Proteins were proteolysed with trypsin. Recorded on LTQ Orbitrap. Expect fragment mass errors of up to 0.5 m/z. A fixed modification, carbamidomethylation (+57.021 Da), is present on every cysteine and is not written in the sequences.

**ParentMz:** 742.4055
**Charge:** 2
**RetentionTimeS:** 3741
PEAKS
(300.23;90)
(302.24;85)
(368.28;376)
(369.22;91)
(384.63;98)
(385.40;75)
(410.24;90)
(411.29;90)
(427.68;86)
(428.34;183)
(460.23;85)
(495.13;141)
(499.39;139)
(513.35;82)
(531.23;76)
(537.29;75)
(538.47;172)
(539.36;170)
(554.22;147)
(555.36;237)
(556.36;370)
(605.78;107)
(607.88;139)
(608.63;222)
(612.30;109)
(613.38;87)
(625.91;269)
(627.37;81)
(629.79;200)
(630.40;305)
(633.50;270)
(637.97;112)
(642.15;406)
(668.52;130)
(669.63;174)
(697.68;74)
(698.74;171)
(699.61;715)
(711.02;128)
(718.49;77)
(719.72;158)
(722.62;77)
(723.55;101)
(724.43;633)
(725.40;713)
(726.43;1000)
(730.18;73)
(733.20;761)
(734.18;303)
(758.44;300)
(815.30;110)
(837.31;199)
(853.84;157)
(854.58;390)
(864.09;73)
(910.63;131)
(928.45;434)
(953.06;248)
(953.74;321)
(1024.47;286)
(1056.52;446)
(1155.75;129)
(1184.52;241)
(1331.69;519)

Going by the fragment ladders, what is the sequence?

The precursor ion (m/z 742.4055, charge 2+) has a neutral mass of 1482.796 Da.

y series, C-terminal end first, starting from the mass of water plus a proton (19.018):
y(n) 300.23: +281.21 = an unread stretch
y(n) 428.34: +128.11 = K/Q
y(n) 556.36: +128.02 = K/Q
y(n) 669.63: +113.27 = L/I
y(n) 726.43: +56.80 = G
y(n) 854.58: +128.15 = K/Q
y(n) 953.74: +99.16 = V
y(n) 1024.47: +70.73 = A
y(n) 1155.75: +131.28 = M
What remains between the final y ion and the whole peptide (MH+)? 328.05 = an unread stretch

b series read N-terminus first; origin at a proton (1.007):
b(n) 460.23: +459.22 = an unread stretch
b(n) 531.23: +71.00 = A
b(n) 630.40: +99.17 = V
b(n) 758.44: +128.04 = K/Q
b(n) 815.30: +56.86 = G
b(n) 928.45: +113.15 = L/I
b(n) 1056.52: +128.07 = K/Q
b(n) 1184.52: +128.00 = K/Q
b(n) 1331.69: +147.17 = F
From the end of the b ladder to the whole peptide (MH+, less water): 134.10 = an unread stretch

What the steps support is [gap 328.05]MAV(K/Q)GL(K/Q)(K/Q)F[gap 134.10]; they leave the rest open. Any L could be I.

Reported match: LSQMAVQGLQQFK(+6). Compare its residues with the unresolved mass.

Gap 328.05 -> LSQ (328.175)
Gap 134.10 -> K(+6) (134.115)
Calculated mass 1482.796 Da; observed 1482.796 Da.

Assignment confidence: firm
Peaks accounted for:
m/z 726.43: y6
m/z 733.20: p-18(2+)
m/z 1331.69: b12
m/z 1056.52: b10
m/z 928.45: b9
m/z 854.58: y7
m/z 556.36: y4
m/z 953.74: y8
m/z 630.40: b6
m/z 758.44: b7
m/z 1024.47: y9
m/z 1184.52: b11
m/z 428.34: y3
m/z 669.63: y5
m/z 910.63: b9-18
m/z 1155.75: y10
m/z 815.30: b8
m/z 612.30: b6-18
m/z 410.24: y3-18
m/z 300.23: y2
m/z 427.68: y7(2+)
m/z 460.23: b4
m/z 513.35: b5-18
m/z 531.23: b5